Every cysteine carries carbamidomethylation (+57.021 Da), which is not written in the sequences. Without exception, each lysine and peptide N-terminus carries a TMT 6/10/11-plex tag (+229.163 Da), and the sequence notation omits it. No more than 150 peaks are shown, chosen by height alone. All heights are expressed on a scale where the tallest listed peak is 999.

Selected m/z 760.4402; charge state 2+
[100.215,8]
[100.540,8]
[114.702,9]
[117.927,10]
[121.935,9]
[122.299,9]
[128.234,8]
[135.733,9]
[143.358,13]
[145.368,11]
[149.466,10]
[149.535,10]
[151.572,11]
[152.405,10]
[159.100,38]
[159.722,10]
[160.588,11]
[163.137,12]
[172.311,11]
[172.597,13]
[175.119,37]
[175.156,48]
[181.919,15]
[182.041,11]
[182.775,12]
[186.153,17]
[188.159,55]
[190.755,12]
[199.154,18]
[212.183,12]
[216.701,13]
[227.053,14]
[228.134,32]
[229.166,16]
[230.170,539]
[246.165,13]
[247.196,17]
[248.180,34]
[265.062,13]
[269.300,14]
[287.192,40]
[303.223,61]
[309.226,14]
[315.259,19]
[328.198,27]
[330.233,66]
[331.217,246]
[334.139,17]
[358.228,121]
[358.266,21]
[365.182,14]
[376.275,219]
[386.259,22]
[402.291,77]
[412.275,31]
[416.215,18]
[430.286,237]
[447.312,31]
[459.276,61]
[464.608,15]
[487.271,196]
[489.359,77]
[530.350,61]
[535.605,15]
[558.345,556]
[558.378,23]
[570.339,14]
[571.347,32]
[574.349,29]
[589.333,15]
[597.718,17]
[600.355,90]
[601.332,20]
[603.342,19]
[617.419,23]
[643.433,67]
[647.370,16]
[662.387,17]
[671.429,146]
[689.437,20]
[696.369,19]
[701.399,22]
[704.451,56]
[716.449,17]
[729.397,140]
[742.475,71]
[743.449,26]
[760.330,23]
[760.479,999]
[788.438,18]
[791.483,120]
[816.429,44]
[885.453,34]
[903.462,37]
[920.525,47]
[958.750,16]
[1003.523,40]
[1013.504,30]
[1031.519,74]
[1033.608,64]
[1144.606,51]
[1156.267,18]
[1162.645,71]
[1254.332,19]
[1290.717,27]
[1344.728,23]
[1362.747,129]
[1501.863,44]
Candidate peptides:
1. QELESSQLK (99%)
Modifications: only the fixed ones; Precursor mass error: -0.0 ppm; Matched intensity: 36%; Bonds covered: 8 of 8; Protein match: Golgb1 protein (Golgb1, B2RWW2); Species: Mus musculus; Neutral mass: 1518.866 Da; Order not shown by the fragments: none
Assigned peaks: 230.17: intact tag | 330.23: a(1) | 358.23: b(1) | 358.27: y(1)-H2O | 376.28: y(1) | 416.22: internal SSQL | 459.28: a(2) | 487.27: b(2) | 489.36: y(2) | 600.36: b(3) | 617.42: y(3) | 701.40: a(4) | 704.45: y(4) | 729.40: b(4) | 788.44: a(5) | 791.48: y(5) | 816.43: b(5) | 885.45: b(6)-H2O | 903.46: b(6) | 920.53: y(6) | 1003.52: a(7) | 1013.50: b(7)-H2O | 1031.52: b(7) | 1033.61: y(7) | 1144.61: b(8) | 1162.65: y(8)

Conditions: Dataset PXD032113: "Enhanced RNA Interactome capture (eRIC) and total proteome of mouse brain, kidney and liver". The sample analysed here came from Mus musculus. The sample: strain: C57BL/6J; genotype: wild type. The peptides come from proteins digested with trypsin. Mass spectrometer: Orbitrap Fusion Lumos.